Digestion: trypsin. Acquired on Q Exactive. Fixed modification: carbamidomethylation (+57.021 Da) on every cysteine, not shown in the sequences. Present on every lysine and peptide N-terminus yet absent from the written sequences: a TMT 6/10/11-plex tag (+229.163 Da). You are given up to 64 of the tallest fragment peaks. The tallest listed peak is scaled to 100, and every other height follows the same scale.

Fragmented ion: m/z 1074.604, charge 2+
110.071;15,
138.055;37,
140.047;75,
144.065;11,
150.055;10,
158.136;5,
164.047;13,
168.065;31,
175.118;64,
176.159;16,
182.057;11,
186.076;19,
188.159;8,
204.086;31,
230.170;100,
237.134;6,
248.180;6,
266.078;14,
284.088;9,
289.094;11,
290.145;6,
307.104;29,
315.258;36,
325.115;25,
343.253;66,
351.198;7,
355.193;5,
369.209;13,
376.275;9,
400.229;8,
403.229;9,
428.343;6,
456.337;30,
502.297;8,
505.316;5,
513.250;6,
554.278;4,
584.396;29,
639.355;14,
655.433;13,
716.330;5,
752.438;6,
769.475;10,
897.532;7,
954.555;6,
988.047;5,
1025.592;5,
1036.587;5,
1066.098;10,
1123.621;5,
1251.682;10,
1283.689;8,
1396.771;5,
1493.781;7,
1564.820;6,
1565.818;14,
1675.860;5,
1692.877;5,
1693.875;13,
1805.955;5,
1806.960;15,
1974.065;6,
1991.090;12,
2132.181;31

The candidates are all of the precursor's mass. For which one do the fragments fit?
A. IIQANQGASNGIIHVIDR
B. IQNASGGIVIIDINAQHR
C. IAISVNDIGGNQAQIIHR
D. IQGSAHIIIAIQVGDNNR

A - IIQANQGASNGIIHVIDR. The matched b and y ions number 23 for A, 4 for B, 4 for C and 4 for D.

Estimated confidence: 99%
Labelled peaks:
* 110.071 = Imm-H
* 175.118 = y(1)+
* 230.170 = cleaved tag
* 290.145 = y(2)+
* 315.258 = a(1)+
* 343.253 = b(1)+
* 403.229 = y(3)+
* 428.343 = a(2)+
* 456.337 = b(2)+
* 502.297 = y(4)+
* 584.396 = b(3)+
* 639.355 = y(5)+
* 655.433 = b(4)+
* 752.438 = y(6)+
* 769.475 = b(5)+
* 897.532 = b(6)+
* 954.555 = b(7)+
* 1025.592 = b(8)+
* 1036.587 = y(9)+
* 1066.098 = precursor-NH3++
* 1123.621 = y(10)+
* 1251.682 = y(12)+
* 1283.689 = b(11)+
* 1396.771 = b(12)+
* 1493.781 = y(14)+
* 1564.820 = y(15)+
* 1675.860 = y(16)-NH3+
* 1692.877 = y(16)+
* 1805.955 = y(17)+